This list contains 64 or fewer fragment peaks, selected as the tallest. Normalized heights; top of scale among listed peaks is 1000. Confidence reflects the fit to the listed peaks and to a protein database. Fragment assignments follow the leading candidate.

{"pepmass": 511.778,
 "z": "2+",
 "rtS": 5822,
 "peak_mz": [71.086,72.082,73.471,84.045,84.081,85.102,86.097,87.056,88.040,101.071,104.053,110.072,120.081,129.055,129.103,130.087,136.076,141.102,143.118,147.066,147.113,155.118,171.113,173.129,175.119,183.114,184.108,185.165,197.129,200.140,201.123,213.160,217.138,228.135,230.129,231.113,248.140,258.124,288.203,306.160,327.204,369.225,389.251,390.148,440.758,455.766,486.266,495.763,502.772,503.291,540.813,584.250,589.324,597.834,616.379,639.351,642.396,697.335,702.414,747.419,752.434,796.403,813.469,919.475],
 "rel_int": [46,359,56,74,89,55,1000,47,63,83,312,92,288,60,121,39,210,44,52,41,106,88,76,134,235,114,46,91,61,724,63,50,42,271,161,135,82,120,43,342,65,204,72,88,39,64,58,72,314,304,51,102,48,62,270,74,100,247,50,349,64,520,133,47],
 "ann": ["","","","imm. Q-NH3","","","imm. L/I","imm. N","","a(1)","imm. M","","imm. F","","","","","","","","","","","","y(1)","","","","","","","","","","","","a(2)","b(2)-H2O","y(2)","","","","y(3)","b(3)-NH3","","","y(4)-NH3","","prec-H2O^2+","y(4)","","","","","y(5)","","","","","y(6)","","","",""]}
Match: QFMLNTLR
Certainty: 99%
Modifications: none
Molecular formula: C45H75N13O12S
Theoretical neutral mass: 1021.5379 Da
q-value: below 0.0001
Likely interfering peptide: NIVLYDMR, charge 2, m/z 512.27; its peaks: 228.135 is b(2), 306.160 is y(2), 327.204 is b(3), 584.250 is y(4), 697.335 is y(5), 796.403 is y(6)

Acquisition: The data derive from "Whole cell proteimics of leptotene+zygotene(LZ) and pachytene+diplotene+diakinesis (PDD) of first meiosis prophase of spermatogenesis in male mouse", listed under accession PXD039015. This sample is of Mus musculus origin. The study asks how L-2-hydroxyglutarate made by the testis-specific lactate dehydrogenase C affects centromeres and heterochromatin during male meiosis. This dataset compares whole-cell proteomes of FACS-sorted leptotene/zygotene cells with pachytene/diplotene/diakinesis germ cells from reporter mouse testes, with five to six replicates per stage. The digest was prepared with trypsin. Instrument: Q Exactive Plus; fragmentation: HCD.